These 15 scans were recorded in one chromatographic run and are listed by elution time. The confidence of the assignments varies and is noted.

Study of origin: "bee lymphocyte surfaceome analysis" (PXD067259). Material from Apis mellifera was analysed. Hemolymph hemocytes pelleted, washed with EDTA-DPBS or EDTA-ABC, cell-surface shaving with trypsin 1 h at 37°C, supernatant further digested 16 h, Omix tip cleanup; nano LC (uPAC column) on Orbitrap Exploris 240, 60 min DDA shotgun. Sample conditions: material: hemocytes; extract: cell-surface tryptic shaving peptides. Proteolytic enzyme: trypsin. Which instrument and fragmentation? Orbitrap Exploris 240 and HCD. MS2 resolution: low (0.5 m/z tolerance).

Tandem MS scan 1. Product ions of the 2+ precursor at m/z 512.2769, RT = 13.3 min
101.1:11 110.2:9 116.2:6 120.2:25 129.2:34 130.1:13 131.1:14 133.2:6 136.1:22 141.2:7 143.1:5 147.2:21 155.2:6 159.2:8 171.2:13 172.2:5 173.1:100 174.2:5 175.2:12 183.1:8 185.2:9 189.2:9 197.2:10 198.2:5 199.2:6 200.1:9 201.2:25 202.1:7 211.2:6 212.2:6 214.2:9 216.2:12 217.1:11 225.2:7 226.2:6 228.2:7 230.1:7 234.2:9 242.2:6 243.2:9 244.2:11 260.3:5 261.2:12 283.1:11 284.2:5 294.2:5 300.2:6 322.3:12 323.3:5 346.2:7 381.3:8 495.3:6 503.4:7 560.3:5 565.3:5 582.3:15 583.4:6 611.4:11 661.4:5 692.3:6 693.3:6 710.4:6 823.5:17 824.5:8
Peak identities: y1 = 147.2, y2 = 234.2, y3 = 381.3, y4 = 495.3, y5 = 582.3, y6 = 710.4, y7 = 823.5, b2 = 201.2, y1-H2O = 129.2, y2-H2O = 216.2, y5-NH3 = 565.3, y6-H2O = 692.3, b2-H2O = 183.1, a2 = 173.1, imm F = 120.2, y5 isotope = 583.4, y7 isotope = 824.5
First choice: TVLQSNFSK
Match probability: 99%
Matched intensity: 44% | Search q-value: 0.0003 | Precursor neutral mass: 1022.539 Da

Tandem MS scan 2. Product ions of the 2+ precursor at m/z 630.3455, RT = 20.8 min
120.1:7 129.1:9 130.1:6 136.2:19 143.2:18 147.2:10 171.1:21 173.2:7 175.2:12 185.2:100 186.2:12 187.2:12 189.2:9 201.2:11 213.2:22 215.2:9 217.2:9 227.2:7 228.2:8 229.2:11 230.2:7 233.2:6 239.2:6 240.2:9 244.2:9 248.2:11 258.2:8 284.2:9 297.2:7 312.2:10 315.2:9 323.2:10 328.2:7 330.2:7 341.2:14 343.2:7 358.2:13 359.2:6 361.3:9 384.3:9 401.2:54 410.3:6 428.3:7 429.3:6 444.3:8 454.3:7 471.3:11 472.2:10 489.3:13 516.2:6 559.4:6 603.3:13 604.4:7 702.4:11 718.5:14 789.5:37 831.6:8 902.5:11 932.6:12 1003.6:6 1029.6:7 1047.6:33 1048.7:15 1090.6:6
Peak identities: y1 = 147.2, y2 = 248.2, y3 = 361.3, y4 = 489.3, y6 = 718.5, y7 = 831.6, y8 = 932.6, y9 = 1047.6, b2 = 213.2, b3 = 328.2, b4 = 429.3, y1-H2O = 129.1, y3-H2O = 343.2, y4-H2O = 471.3, y9-H2O = 1029.6, a2 = 185.2, a4 = 401.2, y9 isotope = 1048.7
First choice: VIDTLNDQLTK
Match probability: 99%
Matched intensity: 43% | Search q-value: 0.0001 | Precursor neutral mass: 1258.676 Da

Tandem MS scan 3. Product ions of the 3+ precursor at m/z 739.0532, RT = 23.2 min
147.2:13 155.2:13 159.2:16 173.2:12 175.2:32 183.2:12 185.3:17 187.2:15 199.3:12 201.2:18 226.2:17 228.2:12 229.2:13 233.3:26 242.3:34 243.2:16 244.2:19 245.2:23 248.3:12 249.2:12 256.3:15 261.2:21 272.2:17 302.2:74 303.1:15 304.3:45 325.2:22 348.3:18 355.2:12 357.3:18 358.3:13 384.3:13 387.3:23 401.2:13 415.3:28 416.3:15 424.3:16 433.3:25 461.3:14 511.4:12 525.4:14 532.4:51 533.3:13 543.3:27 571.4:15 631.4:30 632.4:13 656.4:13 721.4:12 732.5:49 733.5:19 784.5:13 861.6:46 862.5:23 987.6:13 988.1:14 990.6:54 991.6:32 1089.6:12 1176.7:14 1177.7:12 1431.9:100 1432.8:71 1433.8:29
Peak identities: y1 = 175.2, y2 = 304.3, y3 = 433.3, y4 = 532.4, y5 = 631.4, y6 = 732.5, y7 = 861.6, y8 = 990.6, y9 = 1089.6, y10 = 1176.7, y13 = 1431.9, y18++ = 987.6, b2 = 242.3, b3 = 357.3, b5 = 543.3, b5++ = 272.2, b6 = 656.4, b7 = 784.5, y3-H2O = 415.3, b5-H2O = 525.4, b10-H2O++ = 511.4, y4 isotope = 533.3, y5 isotope = 632.4, y6 isotope = 733.5, y7 isotope = 862.5, y8 isotope = 991.6, y10 isotope = 1177.7, y13 isotope = 1432.8
First choice: IKDEGLKPGTSVEETVVEER
Match probability: 99%
Matched intensity: 57% | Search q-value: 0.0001 | Precursor neutral mass: 2214.138 Da

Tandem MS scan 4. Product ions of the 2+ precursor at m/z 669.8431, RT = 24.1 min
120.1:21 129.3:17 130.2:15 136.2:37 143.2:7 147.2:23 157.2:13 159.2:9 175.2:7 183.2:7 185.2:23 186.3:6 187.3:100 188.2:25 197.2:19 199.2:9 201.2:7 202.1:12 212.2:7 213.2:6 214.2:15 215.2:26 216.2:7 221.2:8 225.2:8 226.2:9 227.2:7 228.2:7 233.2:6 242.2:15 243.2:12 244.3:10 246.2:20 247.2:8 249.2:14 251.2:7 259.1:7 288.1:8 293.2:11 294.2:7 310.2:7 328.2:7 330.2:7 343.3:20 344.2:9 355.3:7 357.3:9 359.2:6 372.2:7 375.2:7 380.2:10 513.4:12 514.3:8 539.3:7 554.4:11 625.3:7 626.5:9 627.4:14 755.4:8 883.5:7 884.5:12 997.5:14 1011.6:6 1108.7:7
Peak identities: y1 = 147.2, y2 = 246.2, y3 = 375.2, y5 = 625.3, y7 = 883.5, b2 = 215.2, b3 = 343.3, y1-H2O = 129.3, y3-H2O = 357.3, b2-H2O = 197.2, a2 = 187.3, imm Y = 136.2
First choice: TLQLEESYEVK
Match probability: 99%
Matched intensity: 36% | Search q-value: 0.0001 | Precursor neutral mass: 1337.672 Da

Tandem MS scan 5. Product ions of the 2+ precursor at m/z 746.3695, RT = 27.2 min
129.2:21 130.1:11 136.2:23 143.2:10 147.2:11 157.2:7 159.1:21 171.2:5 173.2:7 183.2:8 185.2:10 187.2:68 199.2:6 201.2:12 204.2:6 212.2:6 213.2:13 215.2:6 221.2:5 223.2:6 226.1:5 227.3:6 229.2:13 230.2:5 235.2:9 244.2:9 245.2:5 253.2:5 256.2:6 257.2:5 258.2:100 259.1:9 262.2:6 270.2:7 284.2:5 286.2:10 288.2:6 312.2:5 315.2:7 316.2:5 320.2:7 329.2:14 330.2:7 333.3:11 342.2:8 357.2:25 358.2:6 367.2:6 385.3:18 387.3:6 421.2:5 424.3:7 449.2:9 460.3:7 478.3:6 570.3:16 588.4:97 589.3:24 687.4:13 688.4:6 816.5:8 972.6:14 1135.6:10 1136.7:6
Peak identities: y1 = 147.2, y2 = 204.2, y3 = 333.3, y6 = 588.4, y7 = 687.4, y8 = 816.5, y10 = 972.6, y11 = 1135.6, b2 = 187.2, b3 = 258.2, b4 = 357.2, y1-H2O = 129.2, y3-H2O = 315.2, y6-H2O = 570.3, a2 = 159.1, a4 = 329.2, imm Y = 136.2, b4 isotope = 358.2, y6 isotope = 589.3, y7 isotope = 688.4, y11 isotope = 1136.7
First choice: DAAVYGVEVPGTEGK
Match probability: 99%
Matched intensity: 61% | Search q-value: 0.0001 | Precursor neutral mass: 1490.724 Da

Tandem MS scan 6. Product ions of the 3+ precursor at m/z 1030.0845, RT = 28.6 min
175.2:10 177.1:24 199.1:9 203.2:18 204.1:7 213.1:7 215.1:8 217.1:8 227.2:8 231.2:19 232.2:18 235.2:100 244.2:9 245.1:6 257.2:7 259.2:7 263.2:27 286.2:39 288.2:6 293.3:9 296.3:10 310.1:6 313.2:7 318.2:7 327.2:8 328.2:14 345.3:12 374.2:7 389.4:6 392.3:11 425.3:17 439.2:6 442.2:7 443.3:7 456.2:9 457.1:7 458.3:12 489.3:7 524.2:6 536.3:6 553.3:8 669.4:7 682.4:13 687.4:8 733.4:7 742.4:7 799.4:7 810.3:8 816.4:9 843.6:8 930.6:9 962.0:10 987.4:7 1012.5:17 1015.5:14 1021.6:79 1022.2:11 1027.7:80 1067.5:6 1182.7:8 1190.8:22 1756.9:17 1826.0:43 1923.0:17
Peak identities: y2 = 177.1, b2 = 263.2, b3 = 392.3, b4 = 489.3, b6 = 687.4, b7 = 816.4, y3-H2O = 288.2, y4-H2O = 389.4, y9-H2O = 1021.6, b3-H2O = 374.2, b6-H2O = 669.4, a2 = 235.2
First choice: VYEPPTEQEQQEDMEESNEEM[+15.9949]ITESA
Match probability: 30%
Runners-up: VYEPPTEQEQQEDM[+15.9949]EESNEEMITESA (prob. 30%); something else (prob. 40%)
Precursor neutral mass: 3087.232 Da

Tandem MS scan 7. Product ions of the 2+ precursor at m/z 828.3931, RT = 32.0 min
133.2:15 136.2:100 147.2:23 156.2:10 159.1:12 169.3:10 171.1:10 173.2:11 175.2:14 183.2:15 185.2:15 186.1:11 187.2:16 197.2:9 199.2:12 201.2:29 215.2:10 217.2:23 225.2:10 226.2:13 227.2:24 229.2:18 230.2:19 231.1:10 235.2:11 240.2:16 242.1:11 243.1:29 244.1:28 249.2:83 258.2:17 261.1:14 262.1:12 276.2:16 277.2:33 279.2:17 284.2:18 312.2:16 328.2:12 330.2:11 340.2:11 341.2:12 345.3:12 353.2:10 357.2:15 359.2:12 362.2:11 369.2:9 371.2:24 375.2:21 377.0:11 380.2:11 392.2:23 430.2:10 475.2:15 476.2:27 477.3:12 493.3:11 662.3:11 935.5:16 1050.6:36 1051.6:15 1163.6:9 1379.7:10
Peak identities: y1 = 147.2, y2 = 276.2, y3 = 375.2, y4 = 476.2, y5 = 662.3, y8 = 935.5, y9 = 1050.6, y10 = 1163.6, y12 = 1379.7, b2 = 277.2, b3 = 392.2, b4 = 493.3, b4-H2O = 475.2, a2 = 249.2, imm Y = 136.2, imm W = 159.1, y4 isotope = 477.3, y9 isotope = 1051.6
First choice: LYDTIDGSEWTVEK
Match probability: 99%
Matched intensity: 42% | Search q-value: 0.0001 | Precursor neutral mass: 1654.772 Da

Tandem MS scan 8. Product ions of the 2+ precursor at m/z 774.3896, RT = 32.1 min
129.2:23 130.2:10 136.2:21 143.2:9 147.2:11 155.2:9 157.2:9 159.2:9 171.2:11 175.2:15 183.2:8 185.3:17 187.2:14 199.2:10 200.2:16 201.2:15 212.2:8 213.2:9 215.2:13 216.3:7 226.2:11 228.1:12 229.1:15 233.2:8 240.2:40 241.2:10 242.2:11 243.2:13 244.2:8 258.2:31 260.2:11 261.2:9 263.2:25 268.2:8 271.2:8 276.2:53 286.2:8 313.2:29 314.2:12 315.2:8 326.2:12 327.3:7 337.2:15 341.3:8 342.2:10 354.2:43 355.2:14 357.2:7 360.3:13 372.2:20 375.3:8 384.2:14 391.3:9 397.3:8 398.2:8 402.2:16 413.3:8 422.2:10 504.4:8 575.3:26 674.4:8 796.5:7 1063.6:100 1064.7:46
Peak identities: y1 = 175.2, y2 = 276.2, y3 = 391.3, y4 = 504.4, y6 = 796.5, y9 = 1063.6, b2 = 258.2, b3 = 372.2, y1-H2O = 157.2, b2-H2O = 240.2, b3-H2O = 354.2, imm Y = 136.2, y9 isotope = 1064.7
First choice: EQNIPGIYEIDTR
Match probability: 99%
Matched intensity: 40% | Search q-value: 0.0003 | Precursor neutral mass: 1546.765 Da

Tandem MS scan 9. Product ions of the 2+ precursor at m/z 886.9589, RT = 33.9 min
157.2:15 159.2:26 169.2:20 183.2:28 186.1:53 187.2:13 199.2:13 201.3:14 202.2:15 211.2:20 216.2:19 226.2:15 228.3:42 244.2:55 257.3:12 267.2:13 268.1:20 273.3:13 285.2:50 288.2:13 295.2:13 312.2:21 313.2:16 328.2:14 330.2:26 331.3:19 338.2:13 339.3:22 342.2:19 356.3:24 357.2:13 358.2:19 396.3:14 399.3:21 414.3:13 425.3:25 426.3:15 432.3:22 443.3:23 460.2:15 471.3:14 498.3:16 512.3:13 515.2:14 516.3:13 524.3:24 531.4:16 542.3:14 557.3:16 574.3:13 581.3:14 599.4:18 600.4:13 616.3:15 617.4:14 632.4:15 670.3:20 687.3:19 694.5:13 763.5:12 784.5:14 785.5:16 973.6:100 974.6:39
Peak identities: y2 = 244.2, y4 = 432.3, y5 = 531.4, y6 = 632.4, y7 = 763.5, y9 = 973.6, b2 = 201.3, b3 = 330.2, b6 = 687.3, y2-H2O = 226.2, y3-NH3 = 328.2, y4-H2O = 414.3, b2-H2O = 183.2, b3-H2O = 312.2, b6-NH3 = 670.3, y9 isotope = 974.6
First choice: ISENENIPIMTVSTPK
Match probability: 99%
Matched intensity: 33% | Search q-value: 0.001 | Precursor neutral mass: 1771.903 Da

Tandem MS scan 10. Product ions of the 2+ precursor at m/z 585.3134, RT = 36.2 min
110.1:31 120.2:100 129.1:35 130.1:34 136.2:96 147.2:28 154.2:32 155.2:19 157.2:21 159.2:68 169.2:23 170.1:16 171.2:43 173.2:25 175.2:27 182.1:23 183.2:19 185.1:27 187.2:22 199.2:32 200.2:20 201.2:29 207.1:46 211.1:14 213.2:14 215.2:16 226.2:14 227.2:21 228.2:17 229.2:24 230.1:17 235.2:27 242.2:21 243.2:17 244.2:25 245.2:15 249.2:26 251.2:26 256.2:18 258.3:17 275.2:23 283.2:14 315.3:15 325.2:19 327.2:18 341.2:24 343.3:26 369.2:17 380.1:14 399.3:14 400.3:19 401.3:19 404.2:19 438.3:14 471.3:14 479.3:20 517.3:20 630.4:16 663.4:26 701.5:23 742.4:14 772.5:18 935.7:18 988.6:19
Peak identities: y1 = 147.2, y3 = 275.2, y4 = 404.2, y5 = 517.3, y6 = 630.4, y7 = 701.5, y8 = 772.5, y9 = 935.7, b2 = 235.2, y1-H2O = 129.1, y2-NH3 = 201.2, b3-H2O = 380.1, a2 = 207.1, imm Y = 136.2
First choice: FSYAAIIEGAK
Match probability: 99%
Matched intensity: 26% | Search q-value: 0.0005 | Precursor neutral mass: 1168.612 Da

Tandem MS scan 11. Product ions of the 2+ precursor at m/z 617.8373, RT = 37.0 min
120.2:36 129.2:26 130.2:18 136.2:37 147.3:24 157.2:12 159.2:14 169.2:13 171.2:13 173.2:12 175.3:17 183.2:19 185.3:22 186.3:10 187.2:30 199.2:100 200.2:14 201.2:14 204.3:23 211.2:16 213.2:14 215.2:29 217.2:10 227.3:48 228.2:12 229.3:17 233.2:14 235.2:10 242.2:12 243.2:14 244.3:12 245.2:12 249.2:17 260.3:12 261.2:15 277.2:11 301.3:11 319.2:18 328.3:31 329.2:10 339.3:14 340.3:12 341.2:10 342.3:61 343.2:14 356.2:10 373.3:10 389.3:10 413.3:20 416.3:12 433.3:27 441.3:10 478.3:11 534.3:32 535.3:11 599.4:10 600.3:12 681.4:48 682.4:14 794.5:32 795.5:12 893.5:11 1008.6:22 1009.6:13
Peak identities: y1 = 147.3, y2 = 204.3, y3 = 319.2, y4 = 433.3, y5 = 534.3, y6 = 681.4, y7 = 794.5, y8 = 893.5, y9 = 1008.6, b2 = 227.3, b3 = 342.3, b4 = 441.3, y1-H2O = 129.2, y2-NH3 = 187.2, y3-H2O = 301.3, y4-NH3 = 416.3, a2 = 199.2, a4 = 413.3, imm F = 120.2, y5 isotope = 535.3, y6 isotope = 682.4, y7 isotope = 795.5, y9 isotope = 1009.6
First choice: LLDVIFTNDGK
Match probability: 99%
Matched intensity: 52% | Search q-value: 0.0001 | Precursor neutral mass: 1233.660 Da

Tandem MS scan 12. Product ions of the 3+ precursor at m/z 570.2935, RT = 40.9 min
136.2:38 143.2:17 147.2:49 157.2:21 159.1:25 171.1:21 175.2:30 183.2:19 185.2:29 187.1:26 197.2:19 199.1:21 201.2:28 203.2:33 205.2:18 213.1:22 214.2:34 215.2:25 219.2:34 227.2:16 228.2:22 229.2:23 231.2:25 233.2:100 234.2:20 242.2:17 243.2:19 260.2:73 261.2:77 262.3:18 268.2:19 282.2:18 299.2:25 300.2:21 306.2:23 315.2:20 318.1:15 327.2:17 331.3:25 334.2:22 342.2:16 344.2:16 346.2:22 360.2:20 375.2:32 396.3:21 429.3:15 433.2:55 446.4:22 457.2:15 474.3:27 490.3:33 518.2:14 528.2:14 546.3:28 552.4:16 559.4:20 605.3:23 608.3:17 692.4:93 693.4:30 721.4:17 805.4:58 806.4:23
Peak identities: y1 = 147.2, y2 = 260.2, y3 = 375.2, y4 = 490.3, y5 = 605.3, y6 = 692.4, y7 = 805.4, y9++ = 518.2, b2 = 261.2, b3 = 360.2, b5 = 474.3, y2-H2O = 242.2, a2 = 233.2, a6 = 559.4, b2-H2O or y2-NH3 = 243.2, y6 isotope = 693.4, y7 isotope = 806.4
First choice: IFVGGLSTELSDDDIK
Match probability: 99%
Matched intensity: 40% | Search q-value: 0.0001 | Precursor neutral mass: 1707.859 Da

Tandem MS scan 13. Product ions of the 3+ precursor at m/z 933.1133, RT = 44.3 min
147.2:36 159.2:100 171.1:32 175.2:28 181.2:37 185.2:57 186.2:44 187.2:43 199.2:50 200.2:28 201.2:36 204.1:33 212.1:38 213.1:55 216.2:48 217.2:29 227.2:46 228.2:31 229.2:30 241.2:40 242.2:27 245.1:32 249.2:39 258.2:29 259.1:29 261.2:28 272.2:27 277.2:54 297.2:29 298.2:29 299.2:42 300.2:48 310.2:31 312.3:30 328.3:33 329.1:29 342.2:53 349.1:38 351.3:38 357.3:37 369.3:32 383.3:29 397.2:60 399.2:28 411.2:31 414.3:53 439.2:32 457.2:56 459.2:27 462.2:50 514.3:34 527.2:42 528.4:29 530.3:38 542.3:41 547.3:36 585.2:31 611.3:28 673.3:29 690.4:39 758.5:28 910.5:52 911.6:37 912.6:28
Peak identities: y1 = 147.2, y3 = 397.2, y5 = 611.3, y8 = 910.5, y8 isotope = 911.6
First choice: EEDTLNTEDLVVISNTNPSDTIYSK
Match probability: 60%
Runners-up: something else (prob. 40%)
Precursor neutral mass: 2796.318 Da

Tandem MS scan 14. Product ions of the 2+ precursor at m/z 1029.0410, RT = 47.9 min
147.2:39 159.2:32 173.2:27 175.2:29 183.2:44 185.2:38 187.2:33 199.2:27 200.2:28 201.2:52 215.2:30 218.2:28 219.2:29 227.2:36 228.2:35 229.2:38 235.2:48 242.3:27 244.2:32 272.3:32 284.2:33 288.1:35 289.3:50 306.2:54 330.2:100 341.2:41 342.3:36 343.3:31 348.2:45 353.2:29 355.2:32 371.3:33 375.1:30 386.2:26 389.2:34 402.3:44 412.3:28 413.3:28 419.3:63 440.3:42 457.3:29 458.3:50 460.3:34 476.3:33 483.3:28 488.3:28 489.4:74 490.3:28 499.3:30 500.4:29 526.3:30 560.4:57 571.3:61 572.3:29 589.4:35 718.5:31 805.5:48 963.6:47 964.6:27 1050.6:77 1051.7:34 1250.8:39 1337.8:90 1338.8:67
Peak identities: y1 = 147.2, y2 = 218.2, y3 = 289.3, y4 = 402.3, y5 = 489.4, y6 = 560.4, y8 = 718.5, y9 = 805.5, y11 = 963.6, y12 = 1050.6, y14 = 1250.8, y15 = 1337.8, b2 = 201.2, b3 = 348.2, b4 = 419.3, y2-H2O = 200.2, b2-H2O = 183.2, b3-H2O = 330.2, b5-H2O = 488.3, b6-H2O = 589.4, a2 = 173.2, y5 isotope = 490.3, y11 isotope = 964.6, y12 isotope = 1051.7, y15 isotope = 1338.8
First choice: LSFASTISSLSSASSAASLAAK
Match probability: 99%
Matched intensity: 48% | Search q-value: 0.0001 | Precursor neutral mass: 2056.067 Da

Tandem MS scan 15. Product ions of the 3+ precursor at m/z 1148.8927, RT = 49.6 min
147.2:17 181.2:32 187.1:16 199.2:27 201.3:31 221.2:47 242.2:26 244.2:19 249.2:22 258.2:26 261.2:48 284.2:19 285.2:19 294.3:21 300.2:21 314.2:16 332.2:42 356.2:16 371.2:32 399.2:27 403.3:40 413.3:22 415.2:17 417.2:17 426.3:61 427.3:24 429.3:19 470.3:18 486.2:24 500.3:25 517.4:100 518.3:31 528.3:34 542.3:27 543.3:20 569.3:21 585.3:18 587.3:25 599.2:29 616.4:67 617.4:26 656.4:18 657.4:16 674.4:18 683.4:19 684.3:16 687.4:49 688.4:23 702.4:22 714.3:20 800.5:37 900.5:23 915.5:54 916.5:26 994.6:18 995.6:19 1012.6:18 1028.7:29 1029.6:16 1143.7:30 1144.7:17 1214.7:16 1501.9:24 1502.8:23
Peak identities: y1 = 147.2, y2 = 261.2, y3 = 332.2, y4 = 403.3, y5 = 517.4, y6 = 616.4, y7 = 687.4, y8 = 800.5, y9 = 915.5, y10 = 1028.7, y11 = 1143.7, y12 = 1214.7, y15 = 1501.9, b2 = 249.2, b6 = 674.4, y2-NH3 = 244.2, y3-H2O = 314.2, y5-NH3 = 500.3, b4-H2O = 429.3, b5-H2O = 542.3, b6-H2O = 656.4, b10-H2O = 1012.6, a2 = 221.2, y5 isotope = 518.3, y6 isotope = 617.4, y7 isotope = 688.4, y9 isotope = 916.5, y10 isotope = 1029.6, y11 isotope = 1144.7, y15 isotope = 1502.8
First choice: TFPTINPTTGETIAEIQEGDDADIDLAVNAANK
Match probability: 90%
Matched intensity: 54% | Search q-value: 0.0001 | Precursor neutral mass: 3443.656 Da